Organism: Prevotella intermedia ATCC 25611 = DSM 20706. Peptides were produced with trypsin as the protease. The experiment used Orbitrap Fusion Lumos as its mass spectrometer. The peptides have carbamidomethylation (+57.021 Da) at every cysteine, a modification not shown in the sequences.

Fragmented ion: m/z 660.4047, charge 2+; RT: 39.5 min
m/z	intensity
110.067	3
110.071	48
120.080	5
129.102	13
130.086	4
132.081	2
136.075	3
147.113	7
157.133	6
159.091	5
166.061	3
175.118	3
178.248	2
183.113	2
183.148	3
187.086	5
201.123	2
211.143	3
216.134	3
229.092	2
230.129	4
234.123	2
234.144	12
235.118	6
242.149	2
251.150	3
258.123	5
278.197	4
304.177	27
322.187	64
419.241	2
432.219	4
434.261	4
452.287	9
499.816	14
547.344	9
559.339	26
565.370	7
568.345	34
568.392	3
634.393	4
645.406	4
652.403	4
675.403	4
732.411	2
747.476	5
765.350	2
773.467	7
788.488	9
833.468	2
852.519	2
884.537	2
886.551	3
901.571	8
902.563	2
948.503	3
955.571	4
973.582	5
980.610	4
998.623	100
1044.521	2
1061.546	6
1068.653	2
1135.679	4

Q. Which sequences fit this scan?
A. AIHPLLQLSLSK - very strong, 99%

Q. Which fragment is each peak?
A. 110.071 [H immonium], 129.102 [y1-H2O+], 130.086 [y1-NH3+], 147.113 [y1+], 157.133 [a2+], 183.113 [LS-H2O internal], 183.148 [PL-CO internal], 201.123 [LS internal], 211.143 [PL internal], 216.134 [y2-H2O+], 234.144 [y2+], 235.118 [HP internal], 242.149 [LQ internal], 251.150 [IH internal], 304.177 [b3-H2O+], 322.187 [b3+], 419.241 [b4+], 434.261 [y4+], 452.287 [PLLQ internal], 499.816 [y9++], 547.344 [y5+], 559.339 [y10-H2O++], 565.370 [PLLQL internal], 568.345 [y10++], 645.406 [b6+], 652.403 [PLLQLS internal], 675.403 [y6+], 773.467 [b7+], 788.488 [y7+], 884.537 [y8-NH3+], 886.551 [b8+], 901.571 [y8+], 955.571 [b9-H2O+], 973.582 [b9+], 980.610 [y9-H2O+], 998.623 [y9+], 1068.653 [b10-H2O+], 1135.679 [y10+]

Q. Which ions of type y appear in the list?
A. y1, y2, y4, y5, y6, y7, y8, y9 and y10.

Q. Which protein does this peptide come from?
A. Endonuclease MutS2 (mutS2, A0A2M8TJ89), residues 316 to 327.

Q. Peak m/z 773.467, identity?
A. m/z 773.467 corresponds to b7+, i.e. the first 7 residues (AIHPLLQ), charge 1+.

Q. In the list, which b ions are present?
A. b3, b4, b6, b7, b8 and b9.